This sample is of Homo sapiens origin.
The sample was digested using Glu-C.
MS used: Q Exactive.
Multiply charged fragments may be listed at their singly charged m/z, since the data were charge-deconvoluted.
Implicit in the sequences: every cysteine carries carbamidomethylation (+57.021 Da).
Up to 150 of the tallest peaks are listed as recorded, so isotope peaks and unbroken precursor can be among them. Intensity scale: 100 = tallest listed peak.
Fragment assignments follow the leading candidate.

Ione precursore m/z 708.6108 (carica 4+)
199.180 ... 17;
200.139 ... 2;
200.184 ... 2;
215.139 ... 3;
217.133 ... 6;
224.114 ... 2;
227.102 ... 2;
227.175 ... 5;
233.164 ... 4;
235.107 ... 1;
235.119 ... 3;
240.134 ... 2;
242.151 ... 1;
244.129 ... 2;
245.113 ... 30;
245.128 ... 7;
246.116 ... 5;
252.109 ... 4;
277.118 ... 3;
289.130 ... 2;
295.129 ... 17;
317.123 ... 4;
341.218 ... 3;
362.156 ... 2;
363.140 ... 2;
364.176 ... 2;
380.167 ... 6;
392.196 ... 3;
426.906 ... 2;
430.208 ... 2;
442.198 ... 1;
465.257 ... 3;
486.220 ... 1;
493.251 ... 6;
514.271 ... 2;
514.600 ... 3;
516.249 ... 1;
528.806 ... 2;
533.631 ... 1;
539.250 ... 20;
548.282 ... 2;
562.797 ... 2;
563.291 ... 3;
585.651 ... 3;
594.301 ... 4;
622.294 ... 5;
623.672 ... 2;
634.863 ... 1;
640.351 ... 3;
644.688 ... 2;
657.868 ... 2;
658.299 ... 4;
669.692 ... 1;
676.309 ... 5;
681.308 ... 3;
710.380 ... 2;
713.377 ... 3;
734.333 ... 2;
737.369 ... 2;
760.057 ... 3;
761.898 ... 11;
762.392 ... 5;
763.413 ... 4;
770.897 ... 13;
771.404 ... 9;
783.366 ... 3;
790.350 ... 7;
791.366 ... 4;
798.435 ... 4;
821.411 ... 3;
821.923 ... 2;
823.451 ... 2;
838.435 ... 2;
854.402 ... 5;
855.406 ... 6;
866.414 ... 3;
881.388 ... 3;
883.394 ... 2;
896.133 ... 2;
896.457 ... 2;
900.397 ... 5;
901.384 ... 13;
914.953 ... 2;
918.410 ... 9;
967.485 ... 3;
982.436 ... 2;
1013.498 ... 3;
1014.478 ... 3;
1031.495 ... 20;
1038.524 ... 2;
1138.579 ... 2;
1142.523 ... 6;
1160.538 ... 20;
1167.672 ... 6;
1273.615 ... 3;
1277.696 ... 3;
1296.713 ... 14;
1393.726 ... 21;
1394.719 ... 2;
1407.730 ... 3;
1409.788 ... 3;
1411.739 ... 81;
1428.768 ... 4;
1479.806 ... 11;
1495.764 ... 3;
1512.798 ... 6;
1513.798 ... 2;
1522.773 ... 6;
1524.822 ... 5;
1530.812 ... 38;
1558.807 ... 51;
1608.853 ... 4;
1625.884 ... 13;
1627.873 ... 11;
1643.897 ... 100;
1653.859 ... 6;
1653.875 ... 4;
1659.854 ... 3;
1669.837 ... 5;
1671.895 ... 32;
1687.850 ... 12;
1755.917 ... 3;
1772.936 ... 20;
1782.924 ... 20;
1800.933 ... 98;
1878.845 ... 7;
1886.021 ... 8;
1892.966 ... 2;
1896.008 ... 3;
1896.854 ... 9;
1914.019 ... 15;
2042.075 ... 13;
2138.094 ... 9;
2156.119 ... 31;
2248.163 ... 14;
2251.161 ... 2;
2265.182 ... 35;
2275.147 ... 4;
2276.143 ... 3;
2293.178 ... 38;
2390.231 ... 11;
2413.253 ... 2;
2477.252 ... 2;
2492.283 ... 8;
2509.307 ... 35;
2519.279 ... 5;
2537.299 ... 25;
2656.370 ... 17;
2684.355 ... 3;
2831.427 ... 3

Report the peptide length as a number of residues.
Its length is 23 residues.

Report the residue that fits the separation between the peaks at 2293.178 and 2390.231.
Delta = 97.053; match: proline (P) (residue mass 97.053).

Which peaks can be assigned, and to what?
  295.129 y2
  442.198 y3
  539.250 y4
  676.309 y5
  790.350 y6
  918.410 y7
  1031.495 y8
  516.249 y8^2
  1160.538 y9
  1273.615 y10
  244.129 b2
  798.435 b6
  1167.672 b10
  1296.713 b11
  1411.739 b12
  1558.807 b13
  1671.895 b14
  1800.933 b15
  1914.019 b16
  2042.075 b17
  2156.119 b18
  2293.178 b19
  2390.231 b20
  2537.299 b21
  2684.355 b22
  277.118 y2-18
  658.299 y5-18
  900.397 y7-18
  901.384 y7-17
  1142.523 y9-18
  227.102 b2-17
  640.351 b11-17^2
  1393.726 b12-18
  770.897 b13-18^2
  1653.875 b14-18
  1782.924 b15-18
  1896.008 b16-18
  2138.094 b18-18
  1138.579 b19-17^2
  2519.279 b21-18
  1530.812 a13
  1643.897 a14
  1772.936 a15
  1886.021 a16
  2265.182 a19
  2509.307 a21
  2656.370 a22
  2831.427 precursor
  200.139 internal AK
  217.133 internal PF-28
  224.114 internal NH-28
  235.119 internal HP
  242.151 internal IQ
  245.128 internal PF
  252.109 internal NH
  380.167 internal QNH
  392.196 internal PFF
  493.251 internal IQNH
  771.404 b13-18^2 isotope
  1394.719 b12-18 isotope

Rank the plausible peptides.
KDRQNRLGAKEDFLEIQNHPFFE [0.99]

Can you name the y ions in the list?
y2, y3, y4, y5, y6, y7, y8, y9 and y10.

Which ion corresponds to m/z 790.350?
At m/z 790.350: y6, corresponding to the last 6 residues (NHPFFE), charge 1+.